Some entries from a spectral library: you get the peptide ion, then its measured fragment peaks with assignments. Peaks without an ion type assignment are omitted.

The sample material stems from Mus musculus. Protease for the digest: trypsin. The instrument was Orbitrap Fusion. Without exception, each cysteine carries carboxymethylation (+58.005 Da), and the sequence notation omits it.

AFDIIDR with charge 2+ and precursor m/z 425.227
112.088 <275> imm. R-NH3
120.081 <9999> imm. F
158.094 <576> y1-NH3
175.120 <4846> y1
191.119 <6684> a2
201.125 <1234> internal-DI-CO
219.115 <826> b2
229.120 <1007> internal-DI
235.109 <233> internal-FD-CO
263.105 <917> internal-FD
273.121 <1144> y2-NH3
290.149 <671> y2
334.143 <1167> b3
342.207 <208> internal-DII
386.206 <701> y3-NH3
403.233 <2585> y3
516.317 <3750> y4
613.332 <289> y5-H2O
614.322 <337> y5-NH3
631.345 <7148> y5
778.409 <447> y6
Confidence: confident